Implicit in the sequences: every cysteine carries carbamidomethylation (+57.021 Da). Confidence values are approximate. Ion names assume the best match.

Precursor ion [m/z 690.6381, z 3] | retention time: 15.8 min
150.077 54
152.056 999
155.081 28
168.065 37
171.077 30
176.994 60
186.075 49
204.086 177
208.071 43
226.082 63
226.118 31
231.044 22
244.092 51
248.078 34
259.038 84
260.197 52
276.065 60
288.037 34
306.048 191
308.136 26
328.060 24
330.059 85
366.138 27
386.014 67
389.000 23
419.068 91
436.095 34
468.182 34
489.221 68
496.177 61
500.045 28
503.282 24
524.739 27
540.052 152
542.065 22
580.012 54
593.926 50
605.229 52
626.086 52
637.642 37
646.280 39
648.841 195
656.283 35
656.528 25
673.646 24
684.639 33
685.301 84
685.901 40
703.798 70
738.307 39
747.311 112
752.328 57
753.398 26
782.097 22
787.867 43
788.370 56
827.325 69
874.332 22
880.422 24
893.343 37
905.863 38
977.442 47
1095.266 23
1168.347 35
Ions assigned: 226.082 = b2-H2O, 244.092 = b2, 260.197 = y2, 468.182 = a4, 496.177 = b4, 503.282 = y4, 684.639 = parent-H2O+++, 787.867 = y14++, 788.370 = y14++ isotope, 893.343 = b8, 905.863 = b16++
Best hit: DQDHPDGQENDSTKNEIK
Probability: 90%
Runners-up: -
Monoisotopic mass: 2068.8934 Da
Share of listed intensity explained: 11%
Bond coverage: 5 of 17
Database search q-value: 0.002

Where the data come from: Protease for the digest: trypsin. For these spectra the fragmentation method was HCD.